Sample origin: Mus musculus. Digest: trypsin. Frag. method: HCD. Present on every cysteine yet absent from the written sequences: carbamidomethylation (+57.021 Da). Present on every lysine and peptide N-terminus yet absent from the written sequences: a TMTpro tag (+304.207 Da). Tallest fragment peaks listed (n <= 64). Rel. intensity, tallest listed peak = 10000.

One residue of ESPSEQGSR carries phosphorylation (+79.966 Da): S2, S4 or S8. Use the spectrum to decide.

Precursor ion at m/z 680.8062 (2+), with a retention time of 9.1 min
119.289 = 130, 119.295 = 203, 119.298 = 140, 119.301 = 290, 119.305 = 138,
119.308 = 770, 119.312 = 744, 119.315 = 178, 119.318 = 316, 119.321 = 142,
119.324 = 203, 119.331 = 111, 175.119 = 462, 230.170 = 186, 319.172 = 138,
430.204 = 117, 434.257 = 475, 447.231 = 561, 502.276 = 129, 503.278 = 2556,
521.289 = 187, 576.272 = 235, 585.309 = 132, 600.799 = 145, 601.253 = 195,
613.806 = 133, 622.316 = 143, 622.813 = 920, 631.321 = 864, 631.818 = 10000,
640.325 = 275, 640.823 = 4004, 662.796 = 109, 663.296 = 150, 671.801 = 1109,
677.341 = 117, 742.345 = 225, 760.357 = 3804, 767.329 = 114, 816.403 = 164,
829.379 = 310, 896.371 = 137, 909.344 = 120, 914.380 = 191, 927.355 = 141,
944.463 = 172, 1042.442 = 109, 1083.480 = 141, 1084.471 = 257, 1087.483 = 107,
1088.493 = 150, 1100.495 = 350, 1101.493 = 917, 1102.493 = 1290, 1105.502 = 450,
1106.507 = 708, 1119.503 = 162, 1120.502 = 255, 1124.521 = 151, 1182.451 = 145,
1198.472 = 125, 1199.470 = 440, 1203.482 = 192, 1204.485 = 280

It sits on S2: ES(ph)PSEQGSR. The observation of b2 at 601.253 and y7 at 760.357 is consistent with S2 and inconsistent with S4. Judged by y4 at 447.231, y5 at 576.272 and y7 at 760.357, the fit is to S2 and not to S8.

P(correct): 99%
Marked peaks: 175.119 (y1), 319.172 (y3), 447.231 (y4), 576.272 (y5), 760.357 (y7), 927.355 (y8), 434.257 (b1), 601.253 (b2), 914.380 (b5), 1042.442 (b6), 430.204 (y4-NH3), 742.345 (y7-H2O), 829.379 (y8-H3PO4), 909.344 (y8-H2O), 503.278 (b2-H3PO4), 767.329 (b4-H2O), 816.403 (b5-H3PO4), 896.371 (b5-H2O), 944.463 (b6-H3PO4), 631.818 (p-H3PO4 2+), 671.801 (p-H2O 2+)